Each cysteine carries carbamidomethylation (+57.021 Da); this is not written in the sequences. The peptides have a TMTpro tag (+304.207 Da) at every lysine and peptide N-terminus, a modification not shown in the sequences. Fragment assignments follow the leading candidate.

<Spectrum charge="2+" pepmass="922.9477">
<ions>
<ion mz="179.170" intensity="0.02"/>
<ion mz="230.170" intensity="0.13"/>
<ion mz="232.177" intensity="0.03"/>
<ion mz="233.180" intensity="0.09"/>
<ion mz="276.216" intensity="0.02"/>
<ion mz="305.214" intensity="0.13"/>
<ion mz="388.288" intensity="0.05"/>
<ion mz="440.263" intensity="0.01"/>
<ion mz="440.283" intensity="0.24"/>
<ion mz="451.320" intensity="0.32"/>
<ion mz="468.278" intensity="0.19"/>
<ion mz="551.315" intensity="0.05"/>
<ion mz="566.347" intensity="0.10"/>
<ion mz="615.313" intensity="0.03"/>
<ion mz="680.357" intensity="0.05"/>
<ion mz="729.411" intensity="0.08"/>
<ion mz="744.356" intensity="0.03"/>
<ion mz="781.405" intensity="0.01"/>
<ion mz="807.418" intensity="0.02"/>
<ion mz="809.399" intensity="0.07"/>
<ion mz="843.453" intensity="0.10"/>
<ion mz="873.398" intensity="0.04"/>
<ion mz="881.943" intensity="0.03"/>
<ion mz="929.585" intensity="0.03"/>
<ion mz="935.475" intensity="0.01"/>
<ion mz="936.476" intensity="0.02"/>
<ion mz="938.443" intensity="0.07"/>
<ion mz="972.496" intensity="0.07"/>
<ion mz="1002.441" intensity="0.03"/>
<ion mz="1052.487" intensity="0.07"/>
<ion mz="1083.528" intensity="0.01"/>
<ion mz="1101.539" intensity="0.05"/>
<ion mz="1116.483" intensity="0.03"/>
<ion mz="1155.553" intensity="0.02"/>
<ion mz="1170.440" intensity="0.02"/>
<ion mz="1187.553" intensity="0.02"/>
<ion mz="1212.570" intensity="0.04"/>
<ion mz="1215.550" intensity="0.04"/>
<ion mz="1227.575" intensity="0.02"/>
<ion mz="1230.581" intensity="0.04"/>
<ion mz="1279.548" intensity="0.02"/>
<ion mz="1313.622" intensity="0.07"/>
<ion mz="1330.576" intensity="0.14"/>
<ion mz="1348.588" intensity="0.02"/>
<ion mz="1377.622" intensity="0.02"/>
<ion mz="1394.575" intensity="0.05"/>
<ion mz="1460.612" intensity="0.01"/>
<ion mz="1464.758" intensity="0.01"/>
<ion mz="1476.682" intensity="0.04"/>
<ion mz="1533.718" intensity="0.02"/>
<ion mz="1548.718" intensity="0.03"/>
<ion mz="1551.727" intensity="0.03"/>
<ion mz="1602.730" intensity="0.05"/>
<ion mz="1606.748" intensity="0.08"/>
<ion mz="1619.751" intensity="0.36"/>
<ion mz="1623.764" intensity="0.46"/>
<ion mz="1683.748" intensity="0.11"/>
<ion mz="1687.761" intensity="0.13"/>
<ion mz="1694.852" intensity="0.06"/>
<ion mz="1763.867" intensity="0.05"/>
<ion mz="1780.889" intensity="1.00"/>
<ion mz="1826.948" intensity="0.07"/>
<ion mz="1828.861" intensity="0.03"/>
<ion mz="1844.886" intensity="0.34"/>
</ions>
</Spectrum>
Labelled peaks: [(451.320, "y1 +K"), (566.347, "y2 +D"), (729.411, "y3 +Y"), (843.453, "y4 +N"), (972.496, "y5 +E"), (1101.539, "y6 +E"), (1230.581, "y7 +E"), (1377.622, "y8 +M[Oxidation]"), (468.278, "b1 +Y"), (615.313, "b2 +M[Oxidation]"), (744.356, "b3 +E"), (873.398, "b4 +E"), (1002.441, "b5 +E"), (1116.483, "b6 +N"), (1279.548, "b7 +Y"), (1394.575, "b8 +D"), (1083.528, "y6-18"), (1212.570, "y7-18"), (1313.622, "y8-64"), (551.315, "b2-64"), (680.357, "b3-64"), (809.399, "b4-64"), (938.443, "b5-64"), (1052.487, "b6-64"), (1215.550, "b7-64"), (1330.576, "b8-64"), (440.283, "a1"), (1844.886, "prec"), (305.214, "intact tag")]
Candidate sequences:
1) YM[Oxidation]EEENYDK [0.99]
Calculated mass: 1843.8795 Da | Share of listed intensity explained: 45% | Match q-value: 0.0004 | Protein: Mitochondrial import receptor subunit TOM70 (TOMM70, A0A9F2NIE4) | Residues: 283-291 | Species: Python bivittatus

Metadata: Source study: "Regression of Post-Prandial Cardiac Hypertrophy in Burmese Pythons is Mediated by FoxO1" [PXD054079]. Organism(s): Python bivittatus. Conditions of this sample: material: heart ventricle tissue; mixed: pooled feeding timepoints (TMT multiplex). For digestion, trypsin was used. Spectrometer: Q Exactive HF-X. Note that fragments of known charge are reported as if singly charged.